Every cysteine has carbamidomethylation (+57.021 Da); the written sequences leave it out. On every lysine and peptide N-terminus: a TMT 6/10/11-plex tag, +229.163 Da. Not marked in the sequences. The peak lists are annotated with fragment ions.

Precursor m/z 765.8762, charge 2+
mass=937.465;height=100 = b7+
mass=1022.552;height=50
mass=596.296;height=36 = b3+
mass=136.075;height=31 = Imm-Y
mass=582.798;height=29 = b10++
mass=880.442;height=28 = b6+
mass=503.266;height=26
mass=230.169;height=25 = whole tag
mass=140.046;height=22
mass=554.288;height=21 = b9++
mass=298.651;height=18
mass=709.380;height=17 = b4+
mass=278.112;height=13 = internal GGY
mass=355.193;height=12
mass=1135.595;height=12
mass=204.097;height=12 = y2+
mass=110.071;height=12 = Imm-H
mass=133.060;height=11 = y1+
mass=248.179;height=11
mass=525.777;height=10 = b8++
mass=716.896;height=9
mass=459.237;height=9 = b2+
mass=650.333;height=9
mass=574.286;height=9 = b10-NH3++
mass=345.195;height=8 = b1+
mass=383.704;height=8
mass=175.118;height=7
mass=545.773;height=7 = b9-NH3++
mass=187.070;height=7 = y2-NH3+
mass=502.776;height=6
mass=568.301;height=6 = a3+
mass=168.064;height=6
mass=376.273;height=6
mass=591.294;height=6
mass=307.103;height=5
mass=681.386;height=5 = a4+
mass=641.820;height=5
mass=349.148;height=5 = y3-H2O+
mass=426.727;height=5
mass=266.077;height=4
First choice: DNHLGNGIGGYAN
Confidence: high, 99%
Next best: none
Theoretical neutral mass: 1529.7426 Da
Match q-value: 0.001
Taxon: Nematostella vectensis
Observed mass: 1529.738 Da
Termini: one end was not made by the enzyme

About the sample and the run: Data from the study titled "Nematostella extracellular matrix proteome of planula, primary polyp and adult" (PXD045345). Organism of origin: Nematostella vectensis. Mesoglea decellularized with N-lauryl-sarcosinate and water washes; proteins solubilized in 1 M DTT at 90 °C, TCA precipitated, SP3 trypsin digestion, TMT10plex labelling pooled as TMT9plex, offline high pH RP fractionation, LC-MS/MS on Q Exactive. Proteins were proteolysed with trypsin. Which instrument? Q Exactive.